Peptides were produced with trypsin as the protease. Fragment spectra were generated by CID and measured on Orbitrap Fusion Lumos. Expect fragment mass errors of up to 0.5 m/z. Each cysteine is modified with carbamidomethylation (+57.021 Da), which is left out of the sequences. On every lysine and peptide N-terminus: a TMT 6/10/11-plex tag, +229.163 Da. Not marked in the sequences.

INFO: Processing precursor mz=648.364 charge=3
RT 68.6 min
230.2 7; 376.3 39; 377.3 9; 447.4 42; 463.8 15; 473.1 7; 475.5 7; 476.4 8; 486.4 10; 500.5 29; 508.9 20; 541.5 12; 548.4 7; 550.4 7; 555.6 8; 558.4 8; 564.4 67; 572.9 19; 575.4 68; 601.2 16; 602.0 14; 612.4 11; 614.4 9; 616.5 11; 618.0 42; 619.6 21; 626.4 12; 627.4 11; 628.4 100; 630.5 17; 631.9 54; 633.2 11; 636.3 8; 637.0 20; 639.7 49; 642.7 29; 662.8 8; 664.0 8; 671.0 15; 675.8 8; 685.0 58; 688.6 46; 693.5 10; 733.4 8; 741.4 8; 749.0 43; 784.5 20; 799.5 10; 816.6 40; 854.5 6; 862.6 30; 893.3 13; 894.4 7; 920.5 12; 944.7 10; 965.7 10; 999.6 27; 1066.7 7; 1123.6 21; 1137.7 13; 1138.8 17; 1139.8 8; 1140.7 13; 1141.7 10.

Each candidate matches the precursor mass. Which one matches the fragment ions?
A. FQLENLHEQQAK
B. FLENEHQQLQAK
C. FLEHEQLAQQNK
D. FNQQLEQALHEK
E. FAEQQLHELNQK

Answer: B (FLENEHQQLQAK).

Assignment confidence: high
Peak annotations: 376.3 is y1, 447.4 is y2, 575.4 is y3, 688.6 is y4, 816.6 is y5, 944.7 is y6, 473.1 is y6++, 541.5 is y7++, 662.8 is y9++, 733.4 is b4, 862.6 is b5, 999.6 is b6, 500.5 is b6++, 564.4 is b7++, 628.4 is b8++, 685.0 is b9++, 749.0 is b10++, 558.4 is y3-NH3, 799.5 is y5-NH3, 555.6 is b7-H2O++, 619.6 is b8-H2O++ or b3, 642.7 is precursor-H2O+++